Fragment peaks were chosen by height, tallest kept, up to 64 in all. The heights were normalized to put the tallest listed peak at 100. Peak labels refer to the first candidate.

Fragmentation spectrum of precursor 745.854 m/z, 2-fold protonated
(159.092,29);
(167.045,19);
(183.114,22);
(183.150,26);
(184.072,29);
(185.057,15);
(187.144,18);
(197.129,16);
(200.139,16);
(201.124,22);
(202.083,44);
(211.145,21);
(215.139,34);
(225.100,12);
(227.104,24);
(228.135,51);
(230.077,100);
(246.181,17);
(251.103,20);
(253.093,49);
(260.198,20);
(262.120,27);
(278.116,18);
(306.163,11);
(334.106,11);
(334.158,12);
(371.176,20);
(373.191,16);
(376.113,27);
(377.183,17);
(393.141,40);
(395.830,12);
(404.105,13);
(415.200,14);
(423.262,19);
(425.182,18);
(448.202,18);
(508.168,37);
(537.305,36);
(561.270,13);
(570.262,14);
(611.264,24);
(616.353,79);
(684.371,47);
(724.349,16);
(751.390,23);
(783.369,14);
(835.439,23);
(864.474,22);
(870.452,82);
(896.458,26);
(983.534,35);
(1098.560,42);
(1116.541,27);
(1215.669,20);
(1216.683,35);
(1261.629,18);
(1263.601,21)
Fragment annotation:
* 230.08 = b2
* 870.45 = y6
* 684.37 = y5
* 202.08 = a2
* 1098.56 = y8
* 393.14 = b3
* 508.17 = b4
* 537.31 = y4
* 983.53 = y7
* 159.09 = immonium W
* 376.11 = b3-17
* 611.26 = int WFNY
* 260.20 = y2
* 423.26 = y3
* 425.18 = int FNY
* 448.20 = int WFN
* 1261.63 = y9
* 415.20 = int DIW
Proposed sequence: NDYDIWFNYIK (confident, 99%)
Chemical formula: C72H95N15O20 | Matched intensity: 42% | Bonds covered: 8 of 10 | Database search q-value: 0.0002 | Neutral mass: 1489.693 Da

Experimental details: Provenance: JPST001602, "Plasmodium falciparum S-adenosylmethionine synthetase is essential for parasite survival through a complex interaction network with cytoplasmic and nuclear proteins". Sample conditions: organism: Plasmodium falciparum; strain: NF54; extract: streptavidin pull-down of biotinylated proteins; method: nanoLC-MS/MS Orbitrap Exploris 480 DDA positive mode. Proteolysis was carried out with trypsin. These are HCD spectra.